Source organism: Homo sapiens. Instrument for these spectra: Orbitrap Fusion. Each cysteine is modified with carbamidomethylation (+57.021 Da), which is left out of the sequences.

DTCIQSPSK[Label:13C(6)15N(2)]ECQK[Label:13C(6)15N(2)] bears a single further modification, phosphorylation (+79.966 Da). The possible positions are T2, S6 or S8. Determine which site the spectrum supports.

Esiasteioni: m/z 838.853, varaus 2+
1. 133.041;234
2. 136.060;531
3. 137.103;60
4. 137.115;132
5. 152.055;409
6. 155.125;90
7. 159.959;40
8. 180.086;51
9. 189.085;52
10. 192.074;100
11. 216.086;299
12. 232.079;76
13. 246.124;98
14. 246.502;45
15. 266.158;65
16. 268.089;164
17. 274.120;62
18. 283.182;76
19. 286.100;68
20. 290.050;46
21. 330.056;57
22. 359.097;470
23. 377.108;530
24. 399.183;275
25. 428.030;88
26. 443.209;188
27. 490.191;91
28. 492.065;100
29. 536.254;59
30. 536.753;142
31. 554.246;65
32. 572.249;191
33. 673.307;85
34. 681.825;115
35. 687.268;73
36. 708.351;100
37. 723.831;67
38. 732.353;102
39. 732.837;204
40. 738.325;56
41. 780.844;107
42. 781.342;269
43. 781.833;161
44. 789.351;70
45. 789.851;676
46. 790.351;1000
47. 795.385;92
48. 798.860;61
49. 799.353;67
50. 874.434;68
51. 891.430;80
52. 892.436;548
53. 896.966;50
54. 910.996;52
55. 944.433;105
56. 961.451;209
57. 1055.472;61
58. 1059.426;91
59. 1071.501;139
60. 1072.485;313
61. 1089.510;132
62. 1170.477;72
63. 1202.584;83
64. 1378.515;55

A fit to y6 at 795.385 and y7 at 892.436 is obtained with S6 and not with S8. The signal assigned to b3 at 377.108, b4 at 490.191 and y8 at 1059.426 is compatible with S6 and not with T2. The site is S6, that is, DTCIQS[Phospho]PSK[Label:13C(6)15N(2)]ECQK[Label:13C(6)15N(2)].

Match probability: 0.99
Peak assignments:
- immonium C(cam), 133.041
- y1-H2O, 137.115
- y1, 155.125
- a2, 189.085
- internal-CI-CO, 246.124
- y2-NH3, 266.158
- internal-CI, 274.120
- y2, 283.182
- b3-H2O, 359.097
- b3, 377.108
- y3, 443.209
- b4, 490.191
- y4-H2O, 554.246
- y4, 572.249
- y11-H3PO4 2+, 681.825
- b6-H3PO4, 687.268
- y5, 708.351
- y12-H3PO4 2+, 732.353
- internal-PSK[Label:13C(6)15N(2)]ECQ, 738.325
- y12 2+, 781.342
- y12 2+ 13C, 781.833
- p-H3PO4 2+, 789.851
- p-H3PO4 2+ 13C, 790.351
- y6, 795.385
- y7-H2O, 874.434
- y7, 892.436
- y8-H3PO4, 961.451
- y8, 1059.426
- y9-H3PO4, 1089.510
- y9-NH3, 1170.477
- y10-H3PO4, 1202.584